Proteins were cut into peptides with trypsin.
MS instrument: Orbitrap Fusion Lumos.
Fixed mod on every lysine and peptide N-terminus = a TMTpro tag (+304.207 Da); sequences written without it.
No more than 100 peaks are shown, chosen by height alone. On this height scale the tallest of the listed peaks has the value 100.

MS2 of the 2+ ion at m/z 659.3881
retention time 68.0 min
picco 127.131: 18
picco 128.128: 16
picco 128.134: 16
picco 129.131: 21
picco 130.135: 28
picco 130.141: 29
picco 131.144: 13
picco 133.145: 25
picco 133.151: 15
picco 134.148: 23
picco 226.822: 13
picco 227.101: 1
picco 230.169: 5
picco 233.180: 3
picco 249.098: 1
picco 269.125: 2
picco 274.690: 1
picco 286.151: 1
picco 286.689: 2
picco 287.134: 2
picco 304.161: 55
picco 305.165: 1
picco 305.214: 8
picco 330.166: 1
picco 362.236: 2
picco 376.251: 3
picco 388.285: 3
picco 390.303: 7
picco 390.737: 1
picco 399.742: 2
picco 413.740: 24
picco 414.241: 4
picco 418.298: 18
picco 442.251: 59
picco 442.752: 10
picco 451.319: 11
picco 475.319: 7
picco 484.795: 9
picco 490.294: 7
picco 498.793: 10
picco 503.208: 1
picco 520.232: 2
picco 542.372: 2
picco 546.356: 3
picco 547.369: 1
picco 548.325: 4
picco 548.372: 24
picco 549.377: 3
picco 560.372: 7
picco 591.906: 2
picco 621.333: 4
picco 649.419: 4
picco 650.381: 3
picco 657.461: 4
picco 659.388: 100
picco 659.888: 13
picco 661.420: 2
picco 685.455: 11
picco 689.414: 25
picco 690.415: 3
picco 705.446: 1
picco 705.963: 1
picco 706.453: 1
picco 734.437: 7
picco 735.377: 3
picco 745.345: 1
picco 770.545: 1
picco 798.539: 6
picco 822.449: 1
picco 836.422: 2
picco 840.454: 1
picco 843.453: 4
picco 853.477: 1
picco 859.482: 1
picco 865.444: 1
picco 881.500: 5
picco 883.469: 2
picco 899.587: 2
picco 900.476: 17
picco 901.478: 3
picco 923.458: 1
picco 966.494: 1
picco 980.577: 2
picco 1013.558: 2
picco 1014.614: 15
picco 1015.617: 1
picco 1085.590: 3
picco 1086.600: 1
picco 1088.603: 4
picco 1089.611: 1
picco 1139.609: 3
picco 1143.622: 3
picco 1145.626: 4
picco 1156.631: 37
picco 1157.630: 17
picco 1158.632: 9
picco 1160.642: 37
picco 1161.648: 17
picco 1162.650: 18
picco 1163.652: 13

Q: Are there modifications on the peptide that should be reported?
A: None.

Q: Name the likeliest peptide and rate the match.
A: IGPLLTDER [0.99]

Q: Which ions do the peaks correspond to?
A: 127.131 reporter, 128.128 reporter, 128.134 reporter, 129.131 reporter, 130.135 reporter, 130.141 reporter, 131.144 reporter, 133.145 reporter, 133.151 reporter, 134.148 reporter, 286.151 y2-H2O, 287.134 y2-NH3, 304.161 y2, 305.165 y2 isotope, 305.214 intact tag, 330.166 internal LTD, 390.303 a1, 418.298 b1, 475.319 b2, 503.208 y4-NH3, 520.232 y4, 650.381 precursor-H2O^2, 657.461 a4, 659.388 precursor^2, 659.888 precursor^2 isotope, 685.455 b4, 770.545 a5, 798.539 b5, 843.453 y7, 899.587 b6, 900.476 y8, 901.478 y8 isotope, 1014.614 b7, 1015.617 b7 isotope
Further peaks fit a co-eluting peptide: ALAEHGIVFGEPK (3+), giving 451.319 y1, 548.372 y2, 560.372 b3, 689.414 b4, 734.437 y4, 881.500 y5, 980.577 y6